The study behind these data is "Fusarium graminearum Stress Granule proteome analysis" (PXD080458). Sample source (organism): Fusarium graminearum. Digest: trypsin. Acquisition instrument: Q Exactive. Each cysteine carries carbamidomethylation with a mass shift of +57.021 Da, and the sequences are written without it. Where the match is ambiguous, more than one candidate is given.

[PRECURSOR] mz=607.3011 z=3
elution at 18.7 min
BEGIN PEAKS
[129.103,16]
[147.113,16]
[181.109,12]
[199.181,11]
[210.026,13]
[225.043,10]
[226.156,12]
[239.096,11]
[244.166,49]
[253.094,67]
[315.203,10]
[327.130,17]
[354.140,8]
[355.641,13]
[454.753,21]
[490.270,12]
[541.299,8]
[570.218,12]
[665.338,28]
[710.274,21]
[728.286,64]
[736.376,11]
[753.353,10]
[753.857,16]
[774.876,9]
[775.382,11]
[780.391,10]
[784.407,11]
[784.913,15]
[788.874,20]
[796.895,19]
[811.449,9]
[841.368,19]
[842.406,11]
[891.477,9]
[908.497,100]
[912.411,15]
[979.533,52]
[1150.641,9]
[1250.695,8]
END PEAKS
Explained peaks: 129.103: y1-18, 147.113: y1, 226.156: y2-18, 244.166: y2, 253.094: b2, 315.203: y3, 327.130: b6-18^2+, 354.140: b3, 355.641: b7-18^2+, 454.753: y8^2+, 490.270: y9^2+, 541.299: y5, 570.218: b5, 665.338: int. PNRPEA, 710.274: b7-18, 728.286: b7, 753.353: b14^2+, 753.857: b14^2+ M+1, 784.407: y15^2+, 784.913: y15^2+ M+1, 788.874: b15^2+, 811.449: y7, 841.368: b8, 891.477: y8-17, 908.497: y8, 912.411: b9, 979.533: y9, 1250.695: y12
ID: HDTSETGIAPNRPEAPK
Certainty: 99%
Mods: none; Formula: C76H122N24O28; Theoretical neutral mass: 1818.8860 Da; Precursor error: -2.5 ppm; Intensity explained: 83%; Bond coverage: 11 of 16; Source protein: EngB-type G domain-containing protein (FUG_LOCUS73007, A0A2H3G8Z6); Position in protein: 80-96; Organism: Gibberella zeae; Order not fixed by the main ion series: H1-D2, S4-E5, T6-G7, N11-R12, P13-E14